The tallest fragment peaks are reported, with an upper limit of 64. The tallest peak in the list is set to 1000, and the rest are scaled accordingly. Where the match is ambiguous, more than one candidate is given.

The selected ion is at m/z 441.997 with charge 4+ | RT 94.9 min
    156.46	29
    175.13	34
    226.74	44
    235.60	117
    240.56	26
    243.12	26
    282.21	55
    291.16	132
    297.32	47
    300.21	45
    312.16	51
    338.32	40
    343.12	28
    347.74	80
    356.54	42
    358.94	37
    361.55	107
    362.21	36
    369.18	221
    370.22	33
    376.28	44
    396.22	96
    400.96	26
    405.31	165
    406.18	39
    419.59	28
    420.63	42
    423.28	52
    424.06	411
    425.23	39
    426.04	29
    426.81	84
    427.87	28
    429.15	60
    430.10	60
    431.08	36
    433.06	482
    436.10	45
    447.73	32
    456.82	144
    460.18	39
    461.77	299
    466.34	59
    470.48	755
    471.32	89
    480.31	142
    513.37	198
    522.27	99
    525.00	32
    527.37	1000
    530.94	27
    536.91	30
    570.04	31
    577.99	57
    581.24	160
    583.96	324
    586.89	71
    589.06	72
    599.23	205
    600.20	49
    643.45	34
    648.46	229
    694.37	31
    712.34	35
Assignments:
m/z 175.13: y1+ +R
m/z 312.16: y2+ +H
m/z 369.18: y3+ +G
m/z 235.60: y4++ +T
m/z 599.23: y5+ +E
m/z 712.34: y6+ +L
m/z 522.27: y9++ +SML
m/z 480.31: b2+ +[TMT6plex]-LH
m/z 405.31: b5++ +LES
m/z 527.37: b7++ +ML
m/z 583.96: b8++ +L
m/z 648.46: b9++ +E
m/z 581.24: y5-H2O+
m/z 513.37: y9-H2O++
m/z 461.77: b6-H2O++
m/z 470.48: y4+ or b6++
m/z 370.22: y3+ M+1
m/z 600.20: y5+ M+1
Rank 1: [TMT6plex]-LHLESMLLETGHR [0.99]
Chemical formula: C74[13C]4H130N21[15N]O22S | Theoretical neutral mass: 1763.9555 Da | Bonds covered: 9 of 12 | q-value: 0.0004 | Protein: Cyclin-dependent kinase 2-interacting protein (CINP, Q9BW66) | Protein's organism: Homo sapiens | Precursor neutral mass: 1763.959 Da | Order taken from the database: L1-H2, L3-E4, M6-L7

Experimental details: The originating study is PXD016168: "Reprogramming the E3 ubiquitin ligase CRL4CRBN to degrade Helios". This one is from Homo sapiens. Conditions of this sample: run type: fraction series; strain: Jurkat; material: cells; health: T-cell acute lymphoblastic leukemia cell line; time: 4 hours; tmt channels: vehicle (DMSO) x3, ALV1 1 µM, ALV2 1 µM; fraction: 2. Proteolytic enzyme: trypsin. Spectra were acquired by CID fragmentation; the instrument was Orbitrap Fusion Lumos. Low-resolution MS/MS; allow 0.5 m/z on fragment masses.